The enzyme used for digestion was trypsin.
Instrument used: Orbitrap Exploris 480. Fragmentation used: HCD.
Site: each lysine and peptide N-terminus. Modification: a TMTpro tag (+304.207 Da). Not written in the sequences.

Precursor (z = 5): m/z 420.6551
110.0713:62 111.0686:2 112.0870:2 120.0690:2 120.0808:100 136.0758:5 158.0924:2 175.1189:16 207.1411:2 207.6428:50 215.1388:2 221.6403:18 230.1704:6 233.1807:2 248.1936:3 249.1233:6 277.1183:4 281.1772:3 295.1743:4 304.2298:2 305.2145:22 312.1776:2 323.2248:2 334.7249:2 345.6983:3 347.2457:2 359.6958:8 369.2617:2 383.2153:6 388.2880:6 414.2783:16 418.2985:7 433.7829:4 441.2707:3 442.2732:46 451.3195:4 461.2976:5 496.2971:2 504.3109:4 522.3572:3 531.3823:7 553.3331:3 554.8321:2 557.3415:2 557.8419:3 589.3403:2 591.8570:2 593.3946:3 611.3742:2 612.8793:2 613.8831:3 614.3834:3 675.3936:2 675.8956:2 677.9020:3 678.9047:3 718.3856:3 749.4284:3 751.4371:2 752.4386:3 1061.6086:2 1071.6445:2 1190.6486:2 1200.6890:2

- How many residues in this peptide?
  The peptide is 10 residues long.

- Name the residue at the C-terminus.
  It is arginine (R).

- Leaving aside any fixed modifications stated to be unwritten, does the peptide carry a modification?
  No reportable modification.

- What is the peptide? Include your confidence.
  HFELGGDKKR [highly likely, 95%]

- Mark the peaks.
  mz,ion
175.1189,y1
347.2457,y3³⁺
461.2976,y7³⁺
504.3109,y8³⁺
553.3331,y9³⁺
442.2732,b1
221.6403,b1²⁺
589.3403,b2
295.1743,b2²⁺
718.3856,b3
359.6958,b3²⁺
158.0924,y1-NH3
414.2783,a1
249.1233,int FE-CO
277.1183,int FE
110.0713,imm. H
112.0870,imm. R-NH3
120.0808,imm. F
305.2145,whole tag

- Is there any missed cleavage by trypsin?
  2 (after K8 and K9).

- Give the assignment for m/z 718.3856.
  The m/z 718.3856 peak is b3, meaning the first 3 residues (HFE), charge 1+.

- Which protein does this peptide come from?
  Large ribosomal subunit protein eL42 (RPL36A, P83881), residues 90 to 99; the same sequence is also encoded elsewhere (other genes: 1).